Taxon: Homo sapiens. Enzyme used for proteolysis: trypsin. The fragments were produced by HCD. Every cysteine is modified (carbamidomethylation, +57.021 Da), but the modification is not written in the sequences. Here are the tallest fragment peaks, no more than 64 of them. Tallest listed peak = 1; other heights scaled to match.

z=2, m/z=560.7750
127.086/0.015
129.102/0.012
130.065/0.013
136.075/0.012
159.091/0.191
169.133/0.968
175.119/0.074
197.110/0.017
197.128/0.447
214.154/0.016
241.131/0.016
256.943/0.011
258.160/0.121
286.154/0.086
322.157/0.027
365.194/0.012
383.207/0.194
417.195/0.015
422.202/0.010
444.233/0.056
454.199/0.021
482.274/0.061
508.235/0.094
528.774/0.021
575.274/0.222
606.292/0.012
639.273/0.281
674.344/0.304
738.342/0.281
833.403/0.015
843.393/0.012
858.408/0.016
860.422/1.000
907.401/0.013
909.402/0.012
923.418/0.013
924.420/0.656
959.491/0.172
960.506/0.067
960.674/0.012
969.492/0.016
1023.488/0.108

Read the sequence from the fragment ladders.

The precursor m/z of 560.7750 at charge 2+ translates to a neutral mass of 1119.535 Da.

Reading from the C-terminal end, the y series starts at water plus a proton (19.018):
y1 175.119: +156.101 = R
y2 322.157: +147.038 = M(+15.99)
y3 508.235: +186.078 = W
y4 639.273: +131.038 = M
y5 738.342: +99.069 = V
y6 924.420: +186.078 = W
y7 1023.488: +99.068 = V
Last y -> MH+ (whole peptide): 97.05 = P

The b-ion series, read from the N-terminus, with a start of 1.007 (one proton):
b2 197.128: +196.121 = a gap consistent with P + V
b3 383.207: +186.079 = W
b4 482.274: +99.067 = V

We match the spectrum to PVWVMWM[Oxidation]R, calculated mass 1119.536 Da.

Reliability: 0.99
Peak labels:
159.091  W immonium
169.133  a2
175.119  y1
197.128  b2
258.160  int VW-CO
286.154  int VW
322.157  y2
365.194  b3-H2O
383.207  b3
417.195  int WVM
444.233  y3-CH4SO
454.199  y6-NH3++
482.274  b4
508.235  y3
528.774  prec-CH4SO++
575.274  y4-CH4SO
639.273  y4
674.344  y5-CH4SO
738.342  y5
860.422  y6-CH4SO
907.401  y6-NH3
924.420  y6
959.491  y7-CH4SO
1023.488  y7